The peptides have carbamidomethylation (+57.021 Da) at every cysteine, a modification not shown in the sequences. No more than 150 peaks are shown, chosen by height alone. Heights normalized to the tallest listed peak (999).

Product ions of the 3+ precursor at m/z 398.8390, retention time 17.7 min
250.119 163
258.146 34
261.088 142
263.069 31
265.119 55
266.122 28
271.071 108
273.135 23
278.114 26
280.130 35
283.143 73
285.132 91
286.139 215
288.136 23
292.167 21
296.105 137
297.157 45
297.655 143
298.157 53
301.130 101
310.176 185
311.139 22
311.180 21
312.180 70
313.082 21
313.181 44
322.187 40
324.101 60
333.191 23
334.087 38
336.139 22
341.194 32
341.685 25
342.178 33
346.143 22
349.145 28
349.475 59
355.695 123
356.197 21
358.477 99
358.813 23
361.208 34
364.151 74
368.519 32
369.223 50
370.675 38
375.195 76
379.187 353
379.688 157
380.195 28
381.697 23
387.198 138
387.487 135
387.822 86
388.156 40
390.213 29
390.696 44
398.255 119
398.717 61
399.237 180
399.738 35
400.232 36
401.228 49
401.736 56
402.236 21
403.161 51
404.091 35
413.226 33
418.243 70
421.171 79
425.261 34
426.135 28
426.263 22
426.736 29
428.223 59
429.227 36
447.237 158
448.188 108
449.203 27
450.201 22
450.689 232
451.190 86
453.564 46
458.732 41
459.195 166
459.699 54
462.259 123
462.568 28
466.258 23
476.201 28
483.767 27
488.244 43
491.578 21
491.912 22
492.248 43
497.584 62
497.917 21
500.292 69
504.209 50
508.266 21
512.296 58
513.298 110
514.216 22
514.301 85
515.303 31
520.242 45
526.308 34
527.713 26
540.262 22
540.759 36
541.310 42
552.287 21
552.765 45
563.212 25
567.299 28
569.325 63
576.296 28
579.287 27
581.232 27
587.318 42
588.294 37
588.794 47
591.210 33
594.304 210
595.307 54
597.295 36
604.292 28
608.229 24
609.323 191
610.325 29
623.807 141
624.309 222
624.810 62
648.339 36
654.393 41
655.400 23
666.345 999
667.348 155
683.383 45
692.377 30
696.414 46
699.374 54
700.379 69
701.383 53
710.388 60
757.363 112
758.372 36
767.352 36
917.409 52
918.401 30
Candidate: NYCYFHYK, probability 0.99
Mods: only the fixed ones
Chemical formula: C57H71N13O14S
Mass error: -1.0 ppm
Intensity explained: 25%
Protein match: Vegetative protein (MXAN_2083, Q1DAL1)
Taxon: Myxococcus xanthus
Measured neutral mass: 1193.495 Da
Marked peaks:
- y5^2, 379.187
- y6-NH3^2, 450.689
- y4, 594.304
- y2, 310.176
- y6^2, 459.195
- a2, 250.119
- y3, 447.237
- y5^2 13C, 379.688
- y4^2, 297.655
- b2-NH3, 261.088
- y5, 757.363
- y6-NH3^2 13C, 451.190
- y4 13C, 595.307
- y6^2 13C, 459.699
- y4^2 13C, 298.157
- y6, 917.409
- y5-NH3^2, 370.675
- y5 13C, 758.372
- y3-H2O, 429.227
- y4-H2O, 576.296
- b2, 278.114
- int. CYFH, 608.229
- y2-H2O, 292.167
- y2 13C, 311.180
Probably mixed in: MGFTDVK, charge 2, m/z 399.20; its peaks: b3 336.139, y3 361.208, y4 462.259, y5 609.323, y6 666.345

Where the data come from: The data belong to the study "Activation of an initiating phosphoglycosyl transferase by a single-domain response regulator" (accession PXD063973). The sample analysed here came from Myxococcus xanthus DK 1622. Recorded for this sample: strain: DK1622 background; material: cells. Enzyme: trypsin. Tandem mass spectra were obtained on Orbitrap Exploris 480 by means of HCD fragmentation.